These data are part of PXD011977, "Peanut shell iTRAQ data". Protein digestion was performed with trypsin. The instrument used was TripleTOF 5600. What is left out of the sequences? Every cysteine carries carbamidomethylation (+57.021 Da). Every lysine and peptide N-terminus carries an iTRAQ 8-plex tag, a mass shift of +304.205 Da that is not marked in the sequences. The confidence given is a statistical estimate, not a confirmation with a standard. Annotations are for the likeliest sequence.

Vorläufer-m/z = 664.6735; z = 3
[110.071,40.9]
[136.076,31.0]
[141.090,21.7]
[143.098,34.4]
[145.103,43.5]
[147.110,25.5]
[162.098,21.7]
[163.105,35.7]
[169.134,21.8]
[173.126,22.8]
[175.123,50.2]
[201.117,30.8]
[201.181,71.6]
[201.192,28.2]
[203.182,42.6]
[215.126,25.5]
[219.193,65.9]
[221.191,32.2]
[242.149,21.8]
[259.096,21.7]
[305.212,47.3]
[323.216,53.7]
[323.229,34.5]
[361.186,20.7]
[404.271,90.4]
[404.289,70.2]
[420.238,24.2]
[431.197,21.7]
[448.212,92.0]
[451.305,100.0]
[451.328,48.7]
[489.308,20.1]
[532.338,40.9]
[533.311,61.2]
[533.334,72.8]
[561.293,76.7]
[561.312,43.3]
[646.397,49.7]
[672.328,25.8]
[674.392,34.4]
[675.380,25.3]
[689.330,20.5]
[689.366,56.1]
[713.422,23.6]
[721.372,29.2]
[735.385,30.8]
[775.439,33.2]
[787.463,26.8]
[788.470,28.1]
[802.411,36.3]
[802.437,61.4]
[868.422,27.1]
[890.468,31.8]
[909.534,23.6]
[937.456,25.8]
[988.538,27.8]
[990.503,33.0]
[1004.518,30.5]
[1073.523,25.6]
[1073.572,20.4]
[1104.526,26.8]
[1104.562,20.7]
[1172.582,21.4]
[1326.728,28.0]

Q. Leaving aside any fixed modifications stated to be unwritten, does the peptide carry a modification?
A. No, there is none to report.

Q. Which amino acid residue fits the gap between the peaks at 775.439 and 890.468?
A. They sit 115.029 apart, and that matches aspartate (D) (residue mass 115.027).

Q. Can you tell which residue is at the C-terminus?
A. Arginine [R].

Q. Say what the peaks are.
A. {"y3": 361.186, "y4": 448.212, "y5": 561.293, "y6": 689.366, "y7": 802.437, "y9": 988.538, "b1": 404.289, "b2": 533.334, "b3": 646.397, "b4": 775.439, "b5": 890.468, "b6": 1004.518, "y4-NH3": 431.197, "y6-NH3": 672.328, "y13-H2O^2": 721.372, "b7-H2O": 1073.523, "b8-H2O": 1172.582, "intact tag": 305.212}

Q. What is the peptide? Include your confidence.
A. VEIEDNSVLQISGER
Estimated confidence: 99%

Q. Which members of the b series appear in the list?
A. b1, b2, b3, b4, b5 and b6.

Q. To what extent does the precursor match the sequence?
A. m/z (calc) = 664.6899; error = -24.6 ppm.